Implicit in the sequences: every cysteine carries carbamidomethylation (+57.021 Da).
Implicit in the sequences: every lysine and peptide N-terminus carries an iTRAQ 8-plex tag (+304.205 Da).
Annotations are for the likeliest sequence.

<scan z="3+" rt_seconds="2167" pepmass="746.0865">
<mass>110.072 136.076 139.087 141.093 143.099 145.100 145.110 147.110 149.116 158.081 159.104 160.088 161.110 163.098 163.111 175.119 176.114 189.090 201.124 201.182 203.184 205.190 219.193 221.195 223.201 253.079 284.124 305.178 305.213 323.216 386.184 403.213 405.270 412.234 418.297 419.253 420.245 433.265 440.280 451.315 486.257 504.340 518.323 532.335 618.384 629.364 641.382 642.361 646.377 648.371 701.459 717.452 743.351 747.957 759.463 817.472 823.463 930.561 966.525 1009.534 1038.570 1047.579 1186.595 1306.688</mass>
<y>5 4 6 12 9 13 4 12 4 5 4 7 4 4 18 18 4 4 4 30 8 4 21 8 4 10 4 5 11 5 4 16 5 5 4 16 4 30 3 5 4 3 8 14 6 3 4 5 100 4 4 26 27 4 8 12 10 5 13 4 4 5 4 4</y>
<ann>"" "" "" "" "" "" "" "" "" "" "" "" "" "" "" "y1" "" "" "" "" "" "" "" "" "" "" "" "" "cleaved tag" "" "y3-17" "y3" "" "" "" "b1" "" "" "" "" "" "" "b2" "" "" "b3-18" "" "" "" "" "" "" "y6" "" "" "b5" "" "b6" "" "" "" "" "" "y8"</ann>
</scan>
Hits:
  NVEVAIMKPNEPMR	very strong
Formula: C83[13C]14H166N26[15N]2O27S2; Mass error: +2.1 ppm; From protein: Proteasome subunit alpha type (C7M84_007756, A0A3R7QBK5); Protein's organism: Penaeus vannamei; Neutral mass: 2235.238 Da; Order taken from the database: E3-A5, M7-K8, P9-E11, P12-M13

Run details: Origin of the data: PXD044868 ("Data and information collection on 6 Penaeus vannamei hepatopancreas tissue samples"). Species of origin: Penaeus vannamei. Experimental condition: material: hepatopancreas; treatment: white spot syndrome virus infection; time: 12 h post infection. Proteins were subjected to digestion with trypsin. MS/MS acquired on Q Exactive HF.